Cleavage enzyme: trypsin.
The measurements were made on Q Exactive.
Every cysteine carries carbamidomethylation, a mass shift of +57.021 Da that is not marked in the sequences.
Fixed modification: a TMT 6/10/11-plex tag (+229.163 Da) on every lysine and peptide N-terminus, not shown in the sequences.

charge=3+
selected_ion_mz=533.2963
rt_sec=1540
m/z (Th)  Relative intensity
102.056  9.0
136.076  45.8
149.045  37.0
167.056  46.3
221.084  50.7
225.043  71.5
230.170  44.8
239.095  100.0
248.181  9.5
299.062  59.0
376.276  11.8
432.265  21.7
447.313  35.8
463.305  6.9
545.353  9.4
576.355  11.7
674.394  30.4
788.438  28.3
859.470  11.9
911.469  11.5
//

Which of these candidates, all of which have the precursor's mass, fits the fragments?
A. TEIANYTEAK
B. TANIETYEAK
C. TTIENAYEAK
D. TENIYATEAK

Choice C (TTIENAYEAK).

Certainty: 99%
Peak identities:
  102.056 imm(E)
  136.076 imm(Y)
  230.170 tag ion
  376.276 y1+
  432.265 b2+
  447.313 y2+
  545.353 b3+
  576.355 y3+
  674.394 b4+
  788.438 b5+
  859.470 b6+